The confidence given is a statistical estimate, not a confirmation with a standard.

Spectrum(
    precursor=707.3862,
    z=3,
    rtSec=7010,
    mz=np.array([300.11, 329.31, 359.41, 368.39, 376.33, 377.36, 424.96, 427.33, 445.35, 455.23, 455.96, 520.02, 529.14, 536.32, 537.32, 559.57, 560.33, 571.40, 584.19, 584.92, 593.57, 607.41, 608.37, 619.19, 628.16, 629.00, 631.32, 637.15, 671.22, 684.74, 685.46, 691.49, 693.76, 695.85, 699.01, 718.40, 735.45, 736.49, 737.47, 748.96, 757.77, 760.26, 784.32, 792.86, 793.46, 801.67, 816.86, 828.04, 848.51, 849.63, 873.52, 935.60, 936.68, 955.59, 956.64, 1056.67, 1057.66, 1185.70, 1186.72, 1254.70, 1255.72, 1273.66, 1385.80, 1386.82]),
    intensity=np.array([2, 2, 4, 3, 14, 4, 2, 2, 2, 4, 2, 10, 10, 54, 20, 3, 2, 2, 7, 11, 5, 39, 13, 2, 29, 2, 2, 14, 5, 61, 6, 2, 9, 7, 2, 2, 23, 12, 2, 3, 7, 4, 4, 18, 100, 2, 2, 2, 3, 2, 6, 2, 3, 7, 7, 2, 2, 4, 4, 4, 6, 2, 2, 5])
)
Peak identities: y1 +K(tmt) at 376.33 | y2 +C(cam) at 536.32 | y3 +A at 607.41 | y4 +Q at 735.45 | y4^2 at 368.39 | y5 +L at 848.51 | y6 +S at 935.60 | b1 +(tmt)-V at 329.31 | b3 +NQ at 571.40 | b7 at 955.59 | b8 +T at 1056.67 | b8^2 at 529.14 | b9 +E at 1185.70 | b9^2 at 593.57 | b10^2 +S at 637.15 | b11 +L at 1385.80 | b11^2 at 693.76 | b13^2 +QA at 792.86 | y4-17 at 718.40 | b8-18^2 at 520.02 | b10-18 at 1254.70 | b10-17 at 1255.72 | b10-18^2 at 628.16 | b11-18^2 at 684.74 | y1 isotope at 377.36 | y2 isotope at 537.32 | y3 isotope at 608.37 | y4 isotope at 736.49 | y5 isotope at 849.63 | b9 isotope at 1186.72
Peptide matches:
* (tmt)-VNQIGS(fo)VTESLQAC(cam)K(tmt), probability 55%
* (tmt)-VNQIGS(fo)VTESIQAC(cam)K(tmt), probability 25%
The sequence fits with Ile and with Leu.
Measured neutral mass: 2119.137 Da

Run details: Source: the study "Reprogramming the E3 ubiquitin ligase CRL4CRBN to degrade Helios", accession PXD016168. The material is from Homo sapiens. Conditions of this sample: run type: fraction series; strain: Jurkat; material: cells; health: T-cell acute lymphoblastic leukemia cell line; time: 4 hours; tmt channels: vehicle (DMSO) x3, ALV1 1 µM, ALV2 1 µM; fraction: 11. The digesting enzyme was trypsin. Setup: Orbitrap Fusion Lumos, CID. Fragment tolerance: 0.5 m/z.